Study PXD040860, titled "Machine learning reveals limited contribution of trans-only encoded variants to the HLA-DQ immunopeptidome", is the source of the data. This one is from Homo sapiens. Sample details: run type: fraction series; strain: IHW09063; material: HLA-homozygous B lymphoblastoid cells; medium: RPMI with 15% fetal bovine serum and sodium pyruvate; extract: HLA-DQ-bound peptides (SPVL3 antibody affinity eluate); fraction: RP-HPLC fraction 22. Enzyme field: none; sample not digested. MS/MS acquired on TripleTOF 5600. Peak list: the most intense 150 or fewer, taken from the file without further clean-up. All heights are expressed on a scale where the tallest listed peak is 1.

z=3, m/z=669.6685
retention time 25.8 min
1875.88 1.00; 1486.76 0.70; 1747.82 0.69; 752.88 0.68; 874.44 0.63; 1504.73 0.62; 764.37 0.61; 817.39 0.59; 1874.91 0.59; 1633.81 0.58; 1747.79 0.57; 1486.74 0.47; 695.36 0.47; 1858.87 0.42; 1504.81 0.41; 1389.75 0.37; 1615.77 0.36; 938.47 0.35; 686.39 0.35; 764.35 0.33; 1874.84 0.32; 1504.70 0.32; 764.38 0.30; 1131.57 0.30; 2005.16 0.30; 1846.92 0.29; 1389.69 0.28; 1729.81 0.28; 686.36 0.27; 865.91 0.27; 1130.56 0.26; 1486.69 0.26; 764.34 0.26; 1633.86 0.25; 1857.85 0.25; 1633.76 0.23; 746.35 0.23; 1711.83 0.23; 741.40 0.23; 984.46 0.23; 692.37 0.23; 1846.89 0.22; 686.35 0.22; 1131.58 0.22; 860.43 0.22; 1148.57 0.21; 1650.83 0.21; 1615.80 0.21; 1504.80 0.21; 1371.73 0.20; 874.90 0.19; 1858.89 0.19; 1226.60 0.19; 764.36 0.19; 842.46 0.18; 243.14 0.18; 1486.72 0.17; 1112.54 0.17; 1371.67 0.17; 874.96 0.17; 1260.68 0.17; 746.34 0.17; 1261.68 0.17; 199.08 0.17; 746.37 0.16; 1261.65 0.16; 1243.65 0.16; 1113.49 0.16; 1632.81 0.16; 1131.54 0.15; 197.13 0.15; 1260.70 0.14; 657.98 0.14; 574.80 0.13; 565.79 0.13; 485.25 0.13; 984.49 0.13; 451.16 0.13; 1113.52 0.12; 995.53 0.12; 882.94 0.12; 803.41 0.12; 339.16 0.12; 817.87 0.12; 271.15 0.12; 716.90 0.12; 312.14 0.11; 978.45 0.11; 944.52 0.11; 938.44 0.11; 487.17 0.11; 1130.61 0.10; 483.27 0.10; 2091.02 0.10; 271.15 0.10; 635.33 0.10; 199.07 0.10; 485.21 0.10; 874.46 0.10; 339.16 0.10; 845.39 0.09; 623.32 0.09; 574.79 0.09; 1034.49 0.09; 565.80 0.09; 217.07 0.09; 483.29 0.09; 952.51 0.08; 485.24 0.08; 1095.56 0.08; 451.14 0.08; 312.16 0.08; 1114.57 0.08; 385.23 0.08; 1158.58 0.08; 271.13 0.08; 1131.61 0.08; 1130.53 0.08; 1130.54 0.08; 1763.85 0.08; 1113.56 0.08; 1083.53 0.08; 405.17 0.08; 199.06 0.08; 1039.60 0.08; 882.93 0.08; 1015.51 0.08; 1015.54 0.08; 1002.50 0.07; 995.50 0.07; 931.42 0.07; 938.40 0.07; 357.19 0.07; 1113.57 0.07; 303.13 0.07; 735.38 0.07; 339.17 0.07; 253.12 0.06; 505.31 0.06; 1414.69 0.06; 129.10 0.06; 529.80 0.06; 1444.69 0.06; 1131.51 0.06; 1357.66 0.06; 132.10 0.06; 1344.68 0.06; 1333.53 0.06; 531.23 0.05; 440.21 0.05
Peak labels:
132.10  y(1)
746.34  y(6)
1130.56  y(9)
565.79  y(9)^2
1243.65  y(10)
217.07  b(2)
764.35  b(6)
1148.57  b(9)
574.80  b(9)^2
1261.65  b(10)
1389.69  b(11)
695.36  b(11)^2
1504.73  b(12)
752.88  b(12)^2
1633.76  b(13)
817.39  b(13)^2
1747.82  b(14)
874.44  b(14)^2
1875.88  b(15)
938.44  b(15)^2
243.14  y(2)-NH3
485.25  y(4)-H2O
1112.54  y(9)-H2O
1113.52  y(9)-NH3
1226.60  y(10)-NH3
199.07  b(2)-H2O
312.14  b(3)-H2O
746.35  b(6)-H2O
860.43  b(7)-NH3
1015.54  b(8)-H2O
1131.54  b(9)-NH3
1371.73  b(11)-H2O
686.35  b(11)-H2O^2
1486.74  b(12)-H2O
1615.77  b(13)-H2O
1729.81  b(14)-H2O
865.91  b(14)-NH3^2
1857.85  b(15)-H2O
1858.87  b(15)-NH3
1113.56  y(9)-H2O+i
1114.57  y(9)-H2O+2i
First choice: ESLYRDIRDIQDENQL
Certainty: 99%
Modifications: none
Elemental formula: C84H135N25O32
Calculated monoisotopic mass: 2005.9705 Da
Precursor error: +6.6 ppm
Protein match: Syntaxin-11 (STX11, O75558)
Taxon: Homo sapiens
Order taken from the database: E1-S2, L3-D6, R8-D9